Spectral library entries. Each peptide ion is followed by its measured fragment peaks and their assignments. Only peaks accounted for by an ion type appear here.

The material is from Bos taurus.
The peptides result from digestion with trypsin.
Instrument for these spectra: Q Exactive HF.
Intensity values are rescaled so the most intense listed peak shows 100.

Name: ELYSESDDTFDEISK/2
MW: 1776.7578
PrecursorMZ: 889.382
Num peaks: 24
136.076 100 immonium Y
147.113 16 y1
215.139 76 a2
223.108 17 int YS-CO
225.124 11 b2-H2O
233.092 24 int YS-H2O
234.145 26 y2
243.133 69 b2
251.102 23 int YS
347.229 16 y3
388.187 11 b3-H2O
475.218 13 b4-H2O
476.270 19 y4
591.304 12 y5
738.364 19 y6
839.412 21 y7
954.441 14 y8
1069.470 15 y9
1156.495 64 y10
1267.549 13 y11-H2O
1285.562 14 y11
1372.576 38 y12
1535.621 13 y13
1536.616 14 y13 13C
Reliability: 0.99

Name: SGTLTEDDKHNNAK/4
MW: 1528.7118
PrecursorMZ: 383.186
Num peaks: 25
110.071 38 immonium H
117.066 30 a2
129.102 100 y1-H2O
130.087 33 y1-NH3
145.061 28 b2
147.113 50 y1
200.139 17 y2-H2O
201.124 11 y2-NH3
218.151 11 y2
228.098 11 b3-H2O
246.109 17 b3
276.144 22 y7+++
332.197 8 y3
341.181 14 b4-H2O
356.196 21 y6++
413.712 24 y7++
446.236 24 y4
462.714 10 y8-NH3++
471.226 27 y8++
526.741 27 y9-H2O++
535.746 21 y9++
577.269 13 y10-H2O++
583.293 33 y5
586.270 59 y10++
642.815 13 y11++
Reliability: 0.99

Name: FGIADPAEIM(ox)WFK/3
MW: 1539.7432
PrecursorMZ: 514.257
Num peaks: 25
120.081 100 immonium F
129.102 44 y1-H2O
130.087 17 y1-NH3
147.112 30 y1
159.092 23 immonium W
205.098 12 b2
294.181 17 y2
298.140 10 int PAE
300.157 10 int IAD
318.181 13 b3
411.226 13 int PAEI
476.251 12 a5
480.261 19 y3
487.263 9 y8-CH4SO++
504.245 76 b5
519.258 14 y8++
563.299 19 y4-CH4SO
601.293 15 b6
627.296 24 y4
672.339 21 b7
676.382 17 y5-CH4SO
740.386 29 y5
801.381 10 b8
805.428 30 y6-CH4SO
869.422 32 y6
Reliability: 0.99

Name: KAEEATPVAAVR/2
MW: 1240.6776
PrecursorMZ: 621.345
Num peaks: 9
101.107 42 a1
175.118 43 y1
200.141 40 b2
612.381 100 y6
612.833 37 prec-NH3++
713.429 62 y7
913.516 44 y9
1042.553 91 y10
1113.600 81 y11
Reliability: 0.99

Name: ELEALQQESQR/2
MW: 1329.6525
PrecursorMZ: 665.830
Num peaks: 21
101.071 33 immonium Q
102.055 31 a1
175.119 54 y1
201.086 39 int EA
215.138 88 a2
216.097 18 int SQ
225.123 68 b2-H2O
243.132 33 b2
354.165 67 b3-H2O
372.174 29 b3
388.185 14 y6++
390.207 19 y3
425.203 54 b4-H2O
443.211 23 b4
519.246 30 y4
647.308 55 y5
757.354 21 y6-H2O
758.341 30 y6-NH3
775.365 100 y6
888.445 69 y7
959.487 60 y8
Reliability: 0.90